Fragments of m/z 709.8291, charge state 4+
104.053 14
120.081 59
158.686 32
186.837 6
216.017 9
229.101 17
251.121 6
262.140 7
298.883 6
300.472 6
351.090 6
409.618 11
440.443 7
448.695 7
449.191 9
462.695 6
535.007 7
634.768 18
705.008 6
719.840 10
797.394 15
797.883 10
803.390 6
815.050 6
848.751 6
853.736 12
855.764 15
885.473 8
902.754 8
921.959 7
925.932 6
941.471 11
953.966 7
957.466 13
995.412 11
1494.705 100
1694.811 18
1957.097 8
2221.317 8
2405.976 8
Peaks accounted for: 262.140 -> y2; 1494.705 -> y14; 797.394 -> y15 2+; 1694.811 -> y16; 815.050 -> y22 3+; 462.695 -> b7 2+; 995.412 -> b8; 251.121 -> a2; 104.053 -> M immonium; 120.081 -> F immonium
Candidates, best first:
- MFDC(cam)RDVAFTVGEGEDHDIPIGIDK (good)
Mods: carbamidomethylation on C4
Elemental formula: C122H186N32O42S2
Share of listed intensity explained: 46%
Backbone bonds with an ion: 7 of 24
Organism: Homo sapiens
Precursor neutral mass: 2835.287 Da

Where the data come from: Taxonomy: Homo sapiens. The sample: strain: HCT116; material: cells; treatment: DSP crosslinking; extract: immunoprecipitation, on-bead tryptic digest. Digestion: trypsin. Measurements were performed with Q Exactive Plus as the instrument. Charge deconvolution was applied to those fragments whose charge was readable.